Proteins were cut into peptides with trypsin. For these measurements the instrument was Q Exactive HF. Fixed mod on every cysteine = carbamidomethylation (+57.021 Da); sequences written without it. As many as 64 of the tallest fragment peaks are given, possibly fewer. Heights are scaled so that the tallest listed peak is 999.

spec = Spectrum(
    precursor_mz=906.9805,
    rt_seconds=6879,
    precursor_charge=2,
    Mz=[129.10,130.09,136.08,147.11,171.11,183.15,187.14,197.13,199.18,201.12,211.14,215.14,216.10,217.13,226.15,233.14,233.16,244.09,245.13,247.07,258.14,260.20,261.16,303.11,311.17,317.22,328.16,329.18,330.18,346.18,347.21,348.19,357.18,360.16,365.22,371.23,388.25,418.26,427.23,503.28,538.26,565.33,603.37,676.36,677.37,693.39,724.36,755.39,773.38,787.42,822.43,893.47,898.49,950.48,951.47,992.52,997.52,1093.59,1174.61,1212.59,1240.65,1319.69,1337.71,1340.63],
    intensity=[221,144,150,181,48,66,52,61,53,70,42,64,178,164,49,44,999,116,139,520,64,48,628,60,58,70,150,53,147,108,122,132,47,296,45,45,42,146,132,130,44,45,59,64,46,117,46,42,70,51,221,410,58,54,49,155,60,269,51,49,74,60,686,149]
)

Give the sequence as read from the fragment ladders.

A neutral mass of 1811.946 Da follows from the precursor at m/z 906.9805 with charge 2+.

y series read C-terminus first; origin at water plus a proton (19.018):
y1 147.11: +128.09 = K
y2 260.20: +113.09 = L/I
y3 317.22: +57.02 = G
y4 418.26: +101.04 = T
y5 565.33: +147.07 = F
y6 693.39: +128.06 = Q
y7 822.43: +129.04 = E
y8 893.47: +71.04 = A
y10 1093.59: +200.12 = a gap, perhaps L/I + S, or T + V
y11 1240.65: +147.06 = F
y12 1337.71: +97.06 = P
Difference between MH+ and the last y ion: 475.24 = an unread stretch

Starting from a proton (1.007), the b series reads from the N-terminus:
b2 261.16: +260.15 = a gap, perhaps F + L/I
b3 348.19: +87.03 = S

Given the precursor mass, the b ion at 348.19 and the y ion at 1337.71 break bonds that are 128.06 apart: Q

Putting the steps together: [gap 260.15]SQPF[gap 200.12]AEQFTGLK. This is not a full sequence. Any L could be I.

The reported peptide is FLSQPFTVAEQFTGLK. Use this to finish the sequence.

260.15: FL, 260.152 by calculation
200.12: TV, 200.116 by calculation
Its calculated mass is 1811.946 Da, and the precursor gives 1811.946.

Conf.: very strong, 99%
Annotated peaks:
233.16 a2
1337.71 y12
261.16 b2
893.47 y8
1093.59 y10
822.43 y7
129.10 y1-H2O
147.11 y1
216.10 internal SQ
217.13 internal PF-CO
328.16 internal PFT-H2O
330.18 b3-H2O
418.26 y4
130.09 y1-NH3
245.13 internal PF
348.19 b3
693.39 y6
346.18 internal PFT
1240.65 y11
201.12 internal LS
317.22 y3
676.36 y6-NH3
1319.69 y12-H2O
311.17 internal LSQ-H2O
329.18 internal LSQ
171.11 internal VA
260.20 y2
677.37 y6-NH3 13C
565.33 y5